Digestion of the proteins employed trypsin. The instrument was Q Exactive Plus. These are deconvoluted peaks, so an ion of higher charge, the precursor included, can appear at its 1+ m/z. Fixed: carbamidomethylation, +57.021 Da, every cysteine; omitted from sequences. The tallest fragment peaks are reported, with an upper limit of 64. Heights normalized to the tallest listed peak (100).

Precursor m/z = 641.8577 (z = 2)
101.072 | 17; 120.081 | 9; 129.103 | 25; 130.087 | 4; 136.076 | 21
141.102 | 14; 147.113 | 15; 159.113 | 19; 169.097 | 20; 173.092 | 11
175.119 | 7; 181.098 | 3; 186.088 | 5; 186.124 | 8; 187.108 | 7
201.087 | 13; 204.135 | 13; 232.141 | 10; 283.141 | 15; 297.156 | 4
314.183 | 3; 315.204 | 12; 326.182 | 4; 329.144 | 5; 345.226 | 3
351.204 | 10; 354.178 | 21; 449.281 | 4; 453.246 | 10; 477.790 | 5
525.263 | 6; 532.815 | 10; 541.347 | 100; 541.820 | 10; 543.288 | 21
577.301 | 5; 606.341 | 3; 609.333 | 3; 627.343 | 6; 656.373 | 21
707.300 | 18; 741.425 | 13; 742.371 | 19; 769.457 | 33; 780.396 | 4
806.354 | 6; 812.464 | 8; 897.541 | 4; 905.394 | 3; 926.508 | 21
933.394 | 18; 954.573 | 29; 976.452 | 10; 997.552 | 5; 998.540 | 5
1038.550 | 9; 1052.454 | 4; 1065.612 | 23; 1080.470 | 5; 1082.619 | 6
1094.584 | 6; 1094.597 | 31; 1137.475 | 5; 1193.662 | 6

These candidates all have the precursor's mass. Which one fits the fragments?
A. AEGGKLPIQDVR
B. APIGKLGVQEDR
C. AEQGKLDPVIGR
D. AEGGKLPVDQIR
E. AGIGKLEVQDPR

The answer is C, AEQGKLDPVIGR.

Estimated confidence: confident
Labelled peaks:
101.072: imm. Q
173.092: a2
175.119: y1
186.088: int. QG
186.124: int. GK
201.087: b2
232.141: y2
314.183: int. QGK
329.144: b3
345.226: y3
449.281: y8 2+
477.790: y9 2+
532.815: y10-H2O 2+
541.347: y5
541.820: y10 2+
606.341: y11 2+
609.333: b6-H2O
627.343: b6
656.373: y6
742.371: b7
769.457: y7
897.541: y8
954.573: y9
1065.612: y10-NH3
1082.619: y10
1193.662: y11-H2O